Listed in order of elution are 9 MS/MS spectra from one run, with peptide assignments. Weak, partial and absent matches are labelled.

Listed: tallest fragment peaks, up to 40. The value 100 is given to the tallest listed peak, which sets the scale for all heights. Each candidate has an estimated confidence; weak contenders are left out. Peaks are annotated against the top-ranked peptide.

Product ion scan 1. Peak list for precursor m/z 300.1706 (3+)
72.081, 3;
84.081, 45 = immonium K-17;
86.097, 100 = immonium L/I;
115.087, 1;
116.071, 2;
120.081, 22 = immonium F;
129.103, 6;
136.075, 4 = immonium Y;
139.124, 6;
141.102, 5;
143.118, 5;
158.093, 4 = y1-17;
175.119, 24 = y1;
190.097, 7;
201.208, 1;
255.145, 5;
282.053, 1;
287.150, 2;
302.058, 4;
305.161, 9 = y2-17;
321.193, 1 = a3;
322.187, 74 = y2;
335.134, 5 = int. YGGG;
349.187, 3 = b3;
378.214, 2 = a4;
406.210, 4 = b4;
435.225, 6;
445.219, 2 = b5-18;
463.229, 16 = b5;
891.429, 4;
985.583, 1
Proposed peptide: KYGGGLFR isolated at M+1 (0.99)
Modified residues: none | Elemental formula: C42H64N12O10 | Protein: SMP-30/Gluconolactonase/LRE-like region domain-containing protein (SMACR_06488, A0A8S8ZM65)

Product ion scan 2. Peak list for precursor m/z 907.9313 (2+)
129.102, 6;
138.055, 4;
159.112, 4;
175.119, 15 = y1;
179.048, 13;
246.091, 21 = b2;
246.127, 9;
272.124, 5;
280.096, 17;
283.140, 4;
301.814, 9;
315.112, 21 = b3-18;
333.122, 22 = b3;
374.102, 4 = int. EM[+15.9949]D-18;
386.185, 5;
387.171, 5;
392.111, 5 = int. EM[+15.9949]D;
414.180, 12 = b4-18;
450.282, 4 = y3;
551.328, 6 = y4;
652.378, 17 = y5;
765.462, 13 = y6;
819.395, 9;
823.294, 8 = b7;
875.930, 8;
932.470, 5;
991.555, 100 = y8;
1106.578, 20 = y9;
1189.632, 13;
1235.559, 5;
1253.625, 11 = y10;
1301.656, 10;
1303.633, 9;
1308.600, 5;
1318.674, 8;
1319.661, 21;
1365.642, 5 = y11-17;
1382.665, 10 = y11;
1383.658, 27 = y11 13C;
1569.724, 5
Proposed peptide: MNSVEM[+15.9949]DPEITTFKR isolated at M+1 (0.99)
Modified residues: oxidation on M6 | Elemental formula: C76H124N20O27S2

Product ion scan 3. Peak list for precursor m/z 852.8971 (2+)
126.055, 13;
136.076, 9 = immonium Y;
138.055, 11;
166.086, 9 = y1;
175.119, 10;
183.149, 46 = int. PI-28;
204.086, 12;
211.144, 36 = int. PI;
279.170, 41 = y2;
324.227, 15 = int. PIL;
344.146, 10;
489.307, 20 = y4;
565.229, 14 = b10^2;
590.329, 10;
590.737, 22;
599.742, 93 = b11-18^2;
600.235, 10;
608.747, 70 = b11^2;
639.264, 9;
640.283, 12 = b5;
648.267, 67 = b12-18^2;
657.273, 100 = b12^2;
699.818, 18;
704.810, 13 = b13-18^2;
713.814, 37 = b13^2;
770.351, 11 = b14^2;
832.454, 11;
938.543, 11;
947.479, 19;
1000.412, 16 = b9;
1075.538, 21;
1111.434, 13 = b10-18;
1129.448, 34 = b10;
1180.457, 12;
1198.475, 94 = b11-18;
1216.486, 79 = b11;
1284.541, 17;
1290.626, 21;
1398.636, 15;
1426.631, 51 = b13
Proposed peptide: YTHTHSGSEESPILF (0.99)
Modified residues: none | Elemental formula: C76H109N19O26 | Precursor error: +0.3 ppm | Protein: Twinfilin (SMACR_05307, A0A8S8ZSN1)

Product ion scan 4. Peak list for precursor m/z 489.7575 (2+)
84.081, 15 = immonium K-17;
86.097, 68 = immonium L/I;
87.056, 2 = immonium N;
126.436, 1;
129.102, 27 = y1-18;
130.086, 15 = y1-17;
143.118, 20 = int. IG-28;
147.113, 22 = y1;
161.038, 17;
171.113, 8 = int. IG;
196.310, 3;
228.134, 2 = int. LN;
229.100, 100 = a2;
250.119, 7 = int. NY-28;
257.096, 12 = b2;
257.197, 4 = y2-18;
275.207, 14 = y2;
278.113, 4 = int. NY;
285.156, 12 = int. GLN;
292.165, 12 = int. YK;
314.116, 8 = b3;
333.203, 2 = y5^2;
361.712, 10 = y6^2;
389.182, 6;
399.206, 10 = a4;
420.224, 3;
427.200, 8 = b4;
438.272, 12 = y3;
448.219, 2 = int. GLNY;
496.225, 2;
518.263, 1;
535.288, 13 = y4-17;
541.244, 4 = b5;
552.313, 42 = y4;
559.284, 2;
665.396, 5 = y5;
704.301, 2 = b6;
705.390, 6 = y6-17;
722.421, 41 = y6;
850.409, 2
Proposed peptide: C[+39.9949]IGLNYKK (0.75)

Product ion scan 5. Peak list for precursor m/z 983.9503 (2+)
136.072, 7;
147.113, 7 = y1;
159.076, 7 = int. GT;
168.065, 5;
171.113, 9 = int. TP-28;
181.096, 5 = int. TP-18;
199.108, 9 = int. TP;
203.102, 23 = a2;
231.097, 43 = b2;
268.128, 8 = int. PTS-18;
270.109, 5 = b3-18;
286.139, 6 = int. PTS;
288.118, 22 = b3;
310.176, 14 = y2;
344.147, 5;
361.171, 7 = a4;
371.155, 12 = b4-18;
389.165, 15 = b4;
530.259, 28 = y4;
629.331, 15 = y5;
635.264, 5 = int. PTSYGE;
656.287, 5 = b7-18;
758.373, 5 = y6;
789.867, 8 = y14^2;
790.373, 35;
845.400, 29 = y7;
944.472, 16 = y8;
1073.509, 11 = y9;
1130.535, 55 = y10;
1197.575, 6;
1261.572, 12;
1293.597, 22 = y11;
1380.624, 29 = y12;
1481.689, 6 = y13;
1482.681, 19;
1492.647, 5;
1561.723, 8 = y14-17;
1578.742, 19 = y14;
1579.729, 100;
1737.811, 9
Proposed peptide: TEGTPTSYGEVSEVGYYK (0.99)
Modified residues: none | Elemental formula: C87H127N19O33 | Precursor error: +0.9 ppm | Protein: Phosphoacetylglucosamine mutase (SMACR_05188, A0A8S8ZSI7)

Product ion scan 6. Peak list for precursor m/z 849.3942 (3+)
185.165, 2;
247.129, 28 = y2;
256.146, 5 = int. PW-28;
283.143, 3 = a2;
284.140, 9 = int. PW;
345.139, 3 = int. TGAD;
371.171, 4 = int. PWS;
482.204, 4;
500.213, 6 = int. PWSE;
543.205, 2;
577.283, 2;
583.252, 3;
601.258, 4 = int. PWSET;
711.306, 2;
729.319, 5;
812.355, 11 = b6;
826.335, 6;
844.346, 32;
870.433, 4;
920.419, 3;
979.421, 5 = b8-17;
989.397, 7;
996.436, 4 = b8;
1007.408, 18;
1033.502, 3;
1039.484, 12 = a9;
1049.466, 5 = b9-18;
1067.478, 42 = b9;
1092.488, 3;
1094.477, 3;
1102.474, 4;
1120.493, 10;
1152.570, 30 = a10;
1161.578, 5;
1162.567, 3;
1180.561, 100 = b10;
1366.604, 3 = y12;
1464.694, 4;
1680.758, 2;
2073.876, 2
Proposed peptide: FYTERDPSAIPWSETGADYIVE (0.60)

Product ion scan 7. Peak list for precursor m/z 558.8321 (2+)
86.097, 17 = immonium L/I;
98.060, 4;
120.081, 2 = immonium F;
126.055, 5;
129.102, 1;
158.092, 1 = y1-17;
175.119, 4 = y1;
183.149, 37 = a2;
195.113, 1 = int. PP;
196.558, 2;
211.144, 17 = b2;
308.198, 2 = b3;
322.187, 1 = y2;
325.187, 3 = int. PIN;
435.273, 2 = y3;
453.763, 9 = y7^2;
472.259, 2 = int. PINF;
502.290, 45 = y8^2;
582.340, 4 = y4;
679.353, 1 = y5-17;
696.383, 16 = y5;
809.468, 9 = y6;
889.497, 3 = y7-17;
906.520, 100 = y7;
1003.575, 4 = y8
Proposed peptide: LPPINFLFR (0.99)
Modified residues: none | Elemental formula: C56H85N13O11 | Precursor error: +0.4 ppm | Protein: Small nuclear ribonucleoprotein E (SMACR_00994, A0A8S8ZMH4)

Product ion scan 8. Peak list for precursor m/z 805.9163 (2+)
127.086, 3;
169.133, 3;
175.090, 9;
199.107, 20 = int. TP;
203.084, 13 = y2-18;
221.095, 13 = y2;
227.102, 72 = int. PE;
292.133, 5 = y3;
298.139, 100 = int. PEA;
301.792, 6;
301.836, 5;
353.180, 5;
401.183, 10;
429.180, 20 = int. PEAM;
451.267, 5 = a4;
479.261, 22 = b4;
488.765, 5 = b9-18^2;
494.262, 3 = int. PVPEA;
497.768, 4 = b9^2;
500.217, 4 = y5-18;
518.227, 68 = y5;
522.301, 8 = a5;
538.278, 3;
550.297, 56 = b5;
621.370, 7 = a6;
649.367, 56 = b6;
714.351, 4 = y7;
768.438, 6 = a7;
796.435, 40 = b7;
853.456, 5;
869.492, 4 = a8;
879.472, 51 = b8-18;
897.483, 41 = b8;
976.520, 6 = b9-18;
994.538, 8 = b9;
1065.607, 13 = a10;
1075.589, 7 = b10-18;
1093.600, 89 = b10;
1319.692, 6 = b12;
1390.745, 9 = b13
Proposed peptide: DLLHAVFTPVPEAMA (0.99)
Modified residues: none | Elemental formula: C74H115N17O21S | Precursor error: +0.4 ppm | Protein: V-type proton ATPase subunit G (SMACR_08677, A0A8S8ZHG3)

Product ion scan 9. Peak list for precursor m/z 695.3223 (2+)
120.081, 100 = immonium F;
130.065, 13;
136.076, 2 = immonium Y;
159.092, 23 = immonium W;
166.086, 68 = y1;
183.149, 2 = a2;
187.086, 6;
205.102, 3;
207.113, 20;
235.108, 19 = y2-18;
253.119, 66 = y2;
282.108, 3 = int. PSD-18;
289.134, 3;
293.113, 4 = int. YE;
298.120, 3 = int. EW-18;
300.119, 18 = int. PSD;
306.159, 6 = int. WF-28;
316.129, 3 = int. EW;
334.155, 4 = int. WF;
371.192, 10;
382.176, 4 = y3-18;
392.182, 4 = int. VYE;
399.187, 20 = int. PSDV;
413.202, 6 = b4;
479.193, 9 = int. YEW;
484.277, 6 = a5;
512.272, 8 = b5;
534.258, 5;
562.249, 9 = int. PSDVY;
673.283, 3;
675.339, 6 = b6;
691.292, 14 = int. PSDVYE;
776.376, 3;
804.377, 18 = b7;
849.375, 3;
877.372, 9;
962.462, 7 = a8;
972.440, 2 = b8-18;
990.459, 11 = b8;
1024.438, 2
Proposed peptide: LPSDVYEWFSF (0.99)
Modified residues: none | Elemental formula: C69H88N12O19 | Precursor error: +0.8 ppm | Protein: 5-methyltetrahydropteroyltriglutamate--homocysteine S-methyltransferase (SMACR_05345, A0A8S8ZWH3)

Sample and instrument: The sample analysed here came from Sordaria macrospora. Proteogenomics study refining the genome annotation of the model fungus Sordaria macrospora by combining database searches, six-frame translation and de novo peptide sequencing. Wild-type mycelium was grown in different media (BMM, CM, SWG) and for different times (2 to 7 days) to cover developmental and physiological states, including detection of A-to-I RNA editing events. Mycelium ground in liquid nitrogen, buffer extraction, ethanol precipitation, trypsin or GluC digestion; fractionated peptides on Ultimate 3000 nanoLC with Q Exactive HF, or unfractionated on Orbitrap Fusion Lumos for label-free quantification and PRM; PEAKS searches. The protease here was trypsin.